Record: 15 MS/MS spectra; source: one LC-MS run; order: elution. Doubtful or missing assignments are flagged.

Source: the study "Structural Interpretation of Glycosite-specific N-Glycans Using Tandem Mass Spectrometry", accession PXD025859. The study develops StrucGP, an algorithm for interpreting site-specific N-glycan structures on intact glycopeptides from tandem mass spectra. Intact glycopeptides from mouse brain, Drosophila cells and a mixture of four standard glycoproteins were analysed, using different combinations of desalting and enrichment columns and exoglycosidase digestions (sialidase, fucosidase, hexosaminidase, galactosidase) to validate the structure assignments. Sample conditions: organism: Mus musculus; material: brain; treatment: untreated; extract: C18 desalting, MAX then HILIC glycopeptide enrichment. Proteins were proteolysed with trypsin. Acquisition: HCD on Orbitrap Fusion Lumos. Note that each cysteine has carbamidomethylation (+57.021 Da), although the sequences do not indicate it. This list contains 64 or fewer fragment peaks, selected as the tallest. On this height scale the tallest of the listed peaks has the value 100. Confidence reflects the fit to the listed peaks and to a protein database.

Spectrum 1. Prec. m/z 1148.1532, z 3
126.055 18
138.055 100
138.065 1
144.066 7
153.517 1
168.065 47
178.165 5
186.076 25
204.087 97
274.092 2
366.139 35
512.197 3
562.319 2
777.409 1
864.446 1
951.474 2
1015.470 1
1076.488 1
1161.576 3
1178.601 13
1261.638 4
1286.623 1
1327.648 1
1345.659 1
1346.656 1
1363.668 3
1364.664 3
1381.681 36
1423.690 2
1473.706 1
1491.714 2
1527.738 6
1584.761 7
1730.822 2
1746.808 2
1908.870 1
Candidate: LNSSSQTNSLK with an N-glycan of about 2264 Da, composition not settled (confidence 0.90)
Peak assignments: 562.32 y5, 777.41 y7, 864.45 y8, 951.47 y9, 1015.47 b10-NH3, 138.06 ox HexNAc fragment, 144.07 ox HexNAc fragment, 168.07 ox HexNAc-2H2O, 186.08 ox HexNAc-H2O, 204.09 ox HexNAc, 366.14 ox HexHexNAc, 512.20 ox HexHexNAcFuc, 1178.60 Y0, 1381.68 Y1, 1527.74 Y1+Fuc, 1584.76 Y2, 1730.82 Y2+Fuc, 1746.81 Y3, 1908.87 Y4

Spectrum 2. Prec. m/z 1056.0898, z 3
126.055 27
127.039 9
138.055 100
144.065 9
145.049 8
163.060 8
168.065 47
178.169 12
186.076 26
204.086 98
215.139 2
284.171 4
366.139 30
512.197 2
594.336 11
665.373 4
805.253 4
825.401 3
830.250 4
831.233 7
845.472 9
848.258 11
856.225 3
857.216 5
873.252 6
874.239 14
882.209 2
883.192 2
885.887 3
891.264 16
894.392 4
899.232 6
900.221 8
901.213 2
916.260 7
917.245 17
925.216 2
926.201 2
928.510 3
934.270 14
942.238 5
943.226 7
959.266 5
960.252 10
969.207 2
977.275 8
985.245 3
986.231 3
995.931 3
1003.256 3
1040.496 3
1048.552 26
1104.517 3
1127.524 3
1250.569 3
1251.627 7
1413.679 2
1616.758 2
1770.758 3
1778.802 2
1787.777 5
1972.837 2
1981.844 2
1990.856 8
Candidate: EICSGNSSQCAPNVHK, glycosylated (about 1378 Da of glycan, composition uncertain) (confidence 0.90)
Peak assignments: 284.17 y2, 594.34 y5, 665.37 y6, 825.40 y7, 1040.50 y9, 1127.52 y10, 215.14 a2, 138.06 ox HexNAc fragment, 144.07 ox HexNAc fragment, 168.07 ox HexNAc-2H2O, 186.08 ox HexNAc-H2O, 204.09 ox HexNAc, 366.14 ox HexHexNAc, 894.39 Y0^2, 995.93 Y1^2, 1787.78 Y0, 1990.86 Y1

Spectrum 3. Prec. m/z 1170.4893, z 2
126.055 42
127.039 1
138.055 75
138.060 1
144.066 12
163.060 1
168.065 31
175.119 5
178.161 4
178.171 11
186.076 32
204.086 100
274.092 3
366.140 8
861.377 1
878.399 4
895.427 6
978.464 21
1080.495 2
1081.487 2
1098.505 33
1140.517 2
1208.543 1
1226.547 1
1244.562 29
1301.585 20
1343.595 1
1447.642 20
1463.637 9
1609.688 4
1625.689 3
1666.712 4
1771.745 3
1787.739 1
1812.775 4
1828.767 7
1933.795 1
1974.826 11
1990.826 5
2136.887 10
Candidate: no peptide assigned

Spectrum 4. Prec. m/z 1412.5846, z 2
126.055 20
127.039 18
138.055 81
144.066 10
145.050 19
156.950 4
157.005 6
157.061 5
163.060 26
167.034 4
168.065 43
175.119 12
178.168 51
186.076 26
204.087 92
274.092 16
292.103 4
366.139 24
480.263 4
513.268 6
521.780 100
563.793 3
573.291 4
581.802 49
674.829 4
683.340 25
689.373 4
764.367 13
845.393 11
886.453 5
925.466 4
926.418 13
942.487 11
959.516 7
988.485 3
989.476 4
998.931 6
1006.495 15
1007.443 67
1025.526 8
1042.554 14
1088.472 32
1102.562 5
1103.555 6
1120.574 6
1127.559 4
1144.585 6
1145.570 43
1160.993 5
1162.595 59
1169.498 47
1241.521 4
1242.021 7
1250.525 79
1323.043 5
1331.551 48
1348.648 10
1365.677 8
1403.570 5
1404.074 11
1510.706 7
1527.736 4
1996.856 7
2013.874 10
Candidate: RNWTINR plus an N-glycan near 1865 Da; its composition is open (confidence 0.90)
Peak assignments: 175.12 y1, 689.37 y5, 138.06 ox HexNAc fragment, 144.07 ox HexNAc fragment, 168.07 ox HexNAc-2H2O, 186.08 ox HexNAc-H2O, 204.09 ox HexNAc, 366.14 ox HexHexNAc, 480.26 Y0^2, 581.80 Y1^2, 683.34 Y2^2, 764.37 Y3^2, 845.39 Y4^2, 926.42 Y5^2, 959.52 Y0, 1162.60 Y1, 1365.68 Y2, 1527.74 Y3

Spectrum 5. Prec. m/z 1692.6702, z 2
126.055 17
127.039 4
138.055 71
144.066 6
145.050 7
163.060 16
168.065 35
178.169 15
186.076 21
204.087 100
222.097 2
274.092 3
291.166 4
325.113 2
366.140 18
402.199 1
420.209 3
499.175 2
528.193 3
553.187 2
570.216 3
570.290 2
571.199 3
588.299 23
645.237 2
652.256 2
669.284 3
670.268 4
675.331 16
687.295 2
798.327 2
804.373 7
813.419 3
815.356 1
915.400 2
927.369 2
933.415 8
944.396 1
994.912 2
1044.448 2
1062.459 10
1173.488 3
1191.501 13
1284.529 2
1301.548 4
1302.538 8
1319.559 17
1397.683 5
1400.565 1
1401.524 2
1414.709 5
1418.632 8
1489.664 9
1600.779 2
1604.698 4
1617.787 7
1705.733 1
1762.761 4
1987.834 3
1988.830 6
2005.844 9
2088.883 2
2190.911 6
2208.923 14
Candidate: EN[+1378.4757]GTDAVQEEEESPAEGSK (confidence 0.90)
Theoretical neutral mass: 3383.3153 Da; Precursor error: +3.1 ppm; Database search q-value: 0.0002; Species: Mus musculus
Peak assignments: 291.17 y3, 420.21 y4, 588.30 y6, 675.33 y7, 804.37 y8, 933.42 y9, 1062.46 y10, 1191.50 y11, 1319.56 y12, 1418.63 y13, 1489.66 y14, 1604.70 y15, 1705.73 y16, 1762.76 y17, 687.30 b7, 815.36 b8, 944.40 b9, 402.20 y4-H2O, 570.29 y6-H2O, 915.40 y9-H2O, 1044.45 y10-H2O, 1173.49 y11-H2O, 1301.55 y12-H2O, 1302.54 y12-NH3, 499.18 b5-H2O, 570.22 b6-H2O, 571.20 b6-NH3, 669.28 b7-H2O, 670.27 b7-NH3, 798.33 b8-NH3, 927.37 b9-NH3, 1401.52 b13-NH3, 138.06 ox HexNAc fragment, 144.07 ox HexNAc fragment, 168.07 ox HexNAc-2H2O, 186.08 ox HexNAc-H2O, 204.09 ox HexNAc, 366.14 ox HexHexNAc, 528.19 ox Hex2HexNAc, 2005.84 Y0, 2208.92 Y1

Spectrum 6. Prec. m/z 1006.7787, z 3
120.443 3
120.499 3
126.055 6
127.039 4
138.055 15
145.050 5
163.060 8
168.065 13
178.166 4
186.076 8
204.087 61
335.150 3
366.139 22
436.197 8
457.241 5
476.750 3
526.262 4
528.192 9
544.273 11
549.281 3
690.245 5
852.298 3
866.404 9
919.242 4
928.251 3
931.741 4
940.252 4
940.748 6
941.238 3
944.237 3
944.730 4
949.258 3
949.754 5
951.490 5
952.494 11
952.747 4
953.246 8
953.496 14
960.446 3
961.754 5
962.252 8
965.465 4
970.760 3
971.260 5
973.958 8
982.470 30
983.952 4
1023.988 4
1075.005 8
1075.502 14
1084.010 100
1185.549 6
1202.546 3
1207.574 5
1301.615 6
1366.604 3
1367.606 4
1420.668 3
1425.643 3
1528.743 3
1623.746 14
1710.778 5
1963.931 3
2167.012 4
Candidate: VTQQSPTSMNQVN[+1054.3700]LTCR (confidence 0.90)
Theoretical neutral mass: 3017.2952 Da; Precursor error: +6.3 ppm; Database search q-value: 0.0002
Peak assignments: 335.15 y2, 436.20 y3, 549.28 y4, 1420.67 y12, 457.24 b4, 544.27 b5, 960.45 b9, 1202.55 b11, 1301.62 b12, 1528.74 b14, 526.26 b5-H2O, 138.06 ox HexNAc fragment, 168.07 ox HexNAc-2H2O, 186.08 ox HexNAc-H2O, 204.09 ox HexNAc, 366.14 ox HexHexNAc, 528.19 ox Hex2HexNAc, 952.75 Y5^3, 982.47 Y0^2, 1084.01 Y1^2, 1185.55 Y2^2, 1963.93 Y0, 2167.01 Y1

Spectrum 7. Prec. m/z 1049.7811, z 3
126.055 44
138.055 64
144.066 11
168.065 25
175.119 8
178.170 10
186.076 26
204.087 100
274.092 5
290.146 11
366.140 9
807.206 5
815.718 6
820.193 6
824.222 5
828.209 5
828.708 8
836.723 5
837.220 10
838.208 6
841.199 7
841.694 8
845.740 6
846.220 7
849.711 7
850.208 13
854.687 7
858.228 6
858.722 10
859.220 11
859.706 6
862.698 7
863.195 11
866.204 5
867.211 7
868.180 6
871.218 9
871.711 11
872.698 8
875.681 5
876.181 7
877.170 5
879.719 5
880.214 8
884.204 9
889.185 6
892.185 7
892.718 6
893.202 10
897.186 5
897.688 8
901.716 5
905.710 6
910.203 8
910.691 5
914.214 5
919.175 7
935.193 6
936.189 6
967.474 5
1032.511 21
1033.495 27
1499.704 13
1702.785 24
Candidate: no peptide assigned

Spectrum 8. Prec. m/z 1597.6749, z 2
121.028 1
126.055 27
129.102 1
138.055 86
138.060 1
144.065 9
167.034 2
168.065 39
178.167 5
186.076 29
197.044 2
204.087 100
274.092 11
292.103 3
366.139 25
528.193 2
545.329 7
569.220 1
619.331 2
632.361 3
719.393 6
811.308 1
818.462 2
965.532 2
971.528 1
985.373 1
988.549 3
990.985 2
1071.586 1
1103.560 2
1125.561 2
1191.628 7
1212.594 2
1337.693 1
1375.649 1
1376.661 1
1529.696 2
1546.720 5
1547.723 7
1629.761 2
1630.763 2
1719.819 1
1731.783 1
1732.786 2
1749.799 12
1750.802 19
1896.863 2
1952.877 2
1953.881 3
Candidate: GNYSCFVSSPSITK with an N-glycan of about 1648 Da, composition not settled (confidence 0.90)
Peak assignments: 545.33 y5, 632.36 y6, 719.39 y7, 818.46 y8, 965.53 y9, 1125.56 y10, 1212.59 y11, 1375.65 y12, 129.10 y1-H2O, 811.31 b7-NH3, 985.37 b9-NH3, 138.06 ox HexNAc fragment, 144.07 ox HexNAc fragment, 168.07 ox HexNAc-2H2O, 186.08 ox HexNAc-H2O, 204.09 ox HexNAc, 366.14 ox HexHexNAc, 528.19 ox Hex2HexNAc, 1546.72 Y0, 1749.80 Y1, 1952.88 Y2, 1376.66 y12 iso1, 1547.72 Y0 iso1, 1750.80 Y1 iso1, 1953.88 Y2 iso1

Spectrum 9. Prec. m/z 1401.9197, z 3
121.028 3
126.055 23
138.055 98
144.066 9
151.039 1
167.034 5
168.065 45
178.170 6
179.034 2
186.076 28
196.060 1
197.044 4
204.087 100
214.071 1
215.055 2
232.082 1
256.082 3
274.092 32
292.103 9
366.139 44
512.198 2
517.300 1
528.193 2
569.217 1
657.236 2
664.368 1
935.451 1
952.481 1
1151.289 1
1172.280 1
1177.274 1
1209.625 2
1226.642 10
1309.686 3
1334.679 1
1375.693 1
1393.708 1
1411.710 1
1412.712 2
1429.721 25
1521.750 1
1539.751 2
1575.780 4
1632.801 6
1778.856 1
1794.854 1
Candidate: FINSTFLEQK carrying about 2977 Da of N-glycan of unsettled composition (confidence 0.90)
Peak assignments: 517.30 y4, 664.37 y5, 952.48 b8, 935.45 b8-NH3, 138.06 ox HexNAc fragment, 144.07 ox HexNAc fragment, 168.07 ox HexNAc-2H2O, 186.08 ox HexNAc-H2O, 204.09 ox HexNAc, 274.09 ox NeuAc-H2O, 292.10 ox NeuAc, 366.14 ox HexHexNAc, 512.20 ox HexHexNAcFuc, 528.19 ox Hex2HexNAc, 657.24 ox HexHexNAcNeuAc, 1226.64 Y0, 1429.72 Y1, 1575.78 Y1+Fuc, 1632.80 Y2, 1778.86 Y2+Fuc, 1794.85 Y3

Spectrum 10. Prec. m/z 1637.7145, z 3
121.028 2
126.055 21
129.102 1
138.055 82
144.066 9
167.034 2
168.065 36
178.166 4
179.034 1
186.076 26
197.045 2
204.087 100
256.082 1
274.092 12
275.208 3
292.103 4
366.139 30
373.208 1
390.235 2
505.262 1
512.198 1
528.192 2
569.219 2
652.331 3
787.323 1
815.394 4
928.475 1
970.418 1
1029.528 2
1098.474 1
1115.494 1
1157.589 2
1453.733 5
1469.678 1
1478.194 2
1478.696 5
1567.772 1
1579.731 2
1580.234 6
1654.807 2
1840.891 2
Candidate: VDQNDNTSLQWSNPAQQTLYFDDKK plus an N-glycan near 1956 Da; its composition is open (confidence 0.90)
Peak assignments: 275.21 y2, 390.24 y3, 505.26 y4, 652.33 y5, 815.39 y6, 928.48 y7, 1029.53 y8, 1157.59 y9, 1453.73 y12, 1567.77 y13, 1654.81 y14, 1840.89 y15, 787.32 b7, 1115.49 b10, 129.10 y1-H2O, 373.21 y3-NH3, 970.42 b9-NH3, 1098.47 b10-NH3, 138.06 ox HexNAc fragment, 144.07 ox HexNAc fragment, 168.07 ox HexNAc-2H2O, 186.08 ox HexNAc-H2O, 204.09 ox HexNAc, 366.14 ox HexHexNAc, 512.20 ox HexHexNAcFuc, 528.19 ox Hex2HexNAc, 1478.19 Y0^2, 1579.73 Y1^2, 1478.70 Y0^2 iso1, 1580.23 Y1^2 iso1

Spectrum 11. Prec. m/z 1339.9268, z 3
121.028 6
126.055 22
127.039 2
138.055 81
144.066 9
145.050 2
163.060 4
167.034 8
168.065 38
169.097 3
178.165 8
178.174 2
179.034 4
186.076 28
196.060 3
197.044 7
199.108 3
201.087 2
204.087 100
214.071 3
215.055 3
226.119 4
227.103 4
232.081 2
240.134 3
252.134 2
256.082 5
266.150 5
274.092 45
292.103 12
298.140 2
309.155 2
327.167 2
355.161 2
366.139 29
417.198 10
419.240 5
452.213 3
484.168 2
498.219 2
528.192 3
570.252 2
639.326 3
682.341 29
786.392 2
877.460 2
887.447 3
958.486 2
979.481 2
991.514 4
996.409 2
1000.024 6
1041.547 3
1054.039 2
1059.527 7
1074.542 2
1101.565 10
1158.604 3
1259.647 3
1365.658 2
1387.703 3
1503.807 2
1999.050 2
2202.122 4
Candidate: VGVNKN[+2018.7084]QTVTATFGYPFR (confidence 0.90)
Theoretical neutral mass: 4016.7407 Da; Precursor error: +4.4 ppm; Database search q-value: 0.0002; Species: Mus musculus
Peak assignments: 419.24 y3, 639.33 y5, 786.39 y6, 887.45 y7, 958.49 y8, 1059.53 y9, 1158.60 y10, 1259.65 y11, 1387.70 y12, 138.06 ox HexNAc fragment, 144.07 ox HexNAc fragment, 168.07 ox HexNAc-2H2O, 186.08 ox HexNAc-H2O, 204.09 ox HexNAc, 274.09 ox NeuAc-H2O, 292.10 ox NeuAc, 366.14 ox HexHexNAc, 528.19 ox Hex2HexNAc, 1000.02 Y0^2, 1101.57 Y1^2, 1999.05 Y0, 2202.12 Y1

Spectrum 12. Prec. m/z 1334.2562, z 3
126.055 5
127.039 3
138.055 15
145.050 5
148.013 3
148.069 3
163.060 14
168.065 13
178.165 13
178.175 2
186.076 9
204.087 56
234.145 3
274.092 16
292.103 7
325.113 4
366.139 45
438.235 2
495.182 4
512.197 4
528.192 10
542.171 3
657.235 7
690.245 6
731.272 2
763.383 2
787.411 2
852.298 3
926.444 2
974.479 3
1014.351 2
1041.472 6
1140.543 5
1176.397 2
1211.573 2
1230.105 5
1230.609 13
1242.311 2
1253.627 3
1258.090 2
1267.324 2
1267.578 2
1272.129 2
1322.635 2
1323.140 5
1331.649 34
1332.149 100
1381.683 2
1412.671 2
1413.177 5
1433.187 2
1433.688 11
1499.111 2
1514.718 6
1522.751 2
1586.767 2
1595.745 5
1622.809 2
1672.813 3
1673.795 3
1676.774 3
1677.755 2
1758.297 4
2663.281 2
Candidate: IQFGGANVSGFQIVDYDDSLVSK with an N-glycan of about 1541 Da, composition not settled, taking the precursor as the M+1 isotope peak (confidence 0.90)
Peak assignments: 234.15 y2, 763.38 y7, 926.44 y8, 1041.47 y9, 1140.54 y10, 1253.63 y11, 1381.68 y12, 1672.81 y15, 787.41 b8, 138.06 ox HexNAc fragment, 168.07 ox HexNAc-2H2O, 186.08 ox HexNAc-H2O, 204.09 ox HexNAc, 366.14 ox HexHexNAc, 528.19 ox Hex2HexNAc, 1230.11 Y0^2, 1331.65 Y1^2, 1433.19 Y2^2, 1230.61 Y0^2 iso1, 1332.15 Y1^2 iso1

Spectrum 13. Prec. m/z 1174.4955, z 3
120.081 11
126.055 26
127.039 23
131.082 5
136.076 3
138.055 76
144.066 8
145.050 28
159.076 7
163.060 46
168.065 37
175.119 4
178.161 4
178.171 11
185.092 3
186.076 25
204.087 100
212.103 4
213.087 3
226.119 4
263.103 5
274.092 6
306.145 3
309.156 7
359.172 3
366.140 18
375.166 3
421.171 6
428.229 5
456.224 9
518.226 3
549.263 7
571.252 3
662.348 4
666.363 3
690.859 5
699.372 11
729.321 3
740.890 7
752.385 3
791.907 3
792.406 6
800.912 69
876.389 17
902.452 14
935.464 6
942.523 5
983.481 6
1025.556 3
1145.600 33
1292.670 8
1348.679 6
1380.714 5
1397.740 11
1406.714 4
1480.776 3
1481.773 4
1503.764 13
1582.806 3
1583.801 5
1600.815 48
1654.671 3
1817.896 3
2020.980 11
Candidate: SAFDPPNFPICLLGNR with an N-glycan of about 1703 Da, composition not settled, taking the precursor as the M+1 isotope peak (confidence 0.90)
Peak assignments: 175.12 y1, 942.52 y8, 1397.74 y12, 699.37 y12^2, 159.08 b2, 306.15 b3, 421.17 b4, 518.23 b5, 729.32 b7, 876.39 b8, 1380.71 y12-NH3, 690.86 y12-NH3^2, 131.08 a2, 138.06 ox HexNAc fragment, 144.07 ox HexNAc fragment, 168.07 ox HexNAc-2H2O, 186.08 ox HexNAc-H2O, 204.09 ox HexNAc, 366.14 ox HexHexNAc, 1817.90 Y0, 2020.98 Y1, 185.09 int(DP-CO), 212.10 int(PN), 213.09 int(DP), 263.10 int(FD), 309.16 int(PPN), 359.17 int(PNF), 456.22 int(PPNF), 666.36 int(PPNFPI), 120.08 imm(F)

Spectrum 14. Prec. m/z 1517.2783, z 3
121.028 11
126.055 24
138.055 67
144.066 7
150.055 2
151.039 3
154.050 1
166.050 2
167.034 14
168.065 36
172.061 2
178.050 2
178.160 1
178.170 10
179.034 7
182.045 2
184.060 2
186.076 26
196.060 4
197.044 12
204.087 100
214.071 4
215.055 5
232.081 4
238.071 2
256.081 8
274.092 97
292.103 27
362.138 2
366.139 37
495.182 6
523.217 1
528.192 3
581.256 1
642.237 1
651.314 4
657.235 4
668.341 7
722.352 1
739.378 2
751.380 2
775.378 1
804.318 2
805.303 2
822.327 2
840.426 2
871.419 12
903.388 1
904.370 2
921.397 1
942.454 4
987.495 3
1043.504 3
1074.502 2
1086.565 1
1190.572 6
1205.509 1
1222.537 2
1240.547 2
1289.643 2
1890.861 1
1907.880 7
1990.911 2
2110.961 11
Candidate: SLDNDNYVFTAPYFNK, glycosylated (about 2642 Da of glycan, composition uncertain) (confidence 0.90)
Peak assignments: 668.34 y5, 739.38 y6, 840.43 y7, 987.50 y8, 1086.57 y9, 822.33 b7, 921.40 b8, 1240.55 b11, 651.31 y5-NH3, 722.35 y6-NH3, 642.24 b6-NH3, 804.32 b7-H2O, 805.30 b7-NH3, 903.39 b8-H2O, 904.37 b8-NH3, 1222.54 b11-H2O, 138.06 ox HexNAc fragment, 144.07 ox HexNAc fragment, 168.07 ox HexNAc-2H2O, 186.08 ox HexNAc-H2O, 204.09 ox HexNAc, 274.09 ox NeuAc-H2O, 292.10 ox NeuAc, 366.14 ox HexHexNAc, 528.19 ox Hex2HexNAc, 657.24 ox HexHexNAcNeuAc, 1907.88 Y0, 2110.96 Y1

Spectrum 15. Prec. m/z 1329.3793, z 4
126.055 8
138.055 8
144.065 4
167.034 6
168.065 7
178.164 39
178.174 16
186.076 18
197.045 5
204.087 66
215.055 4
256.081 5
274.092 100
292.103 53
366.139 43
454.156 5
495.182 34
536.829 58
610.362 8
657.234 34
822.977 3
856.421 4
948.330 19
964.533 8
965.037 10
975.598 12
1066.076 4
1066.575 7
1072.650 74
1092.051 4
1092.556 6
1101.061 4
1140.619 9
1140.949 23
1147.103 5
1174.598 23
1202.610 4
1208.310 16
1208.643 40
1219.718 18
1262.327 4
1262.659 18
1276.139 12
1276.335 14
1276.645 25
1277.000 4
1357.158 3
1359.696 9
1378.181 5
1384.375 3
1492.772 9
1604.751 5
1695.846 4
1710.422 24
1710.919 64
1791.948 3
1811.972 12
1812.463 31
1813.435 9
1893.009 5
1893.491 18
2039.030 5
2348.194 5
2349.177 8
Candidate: unknown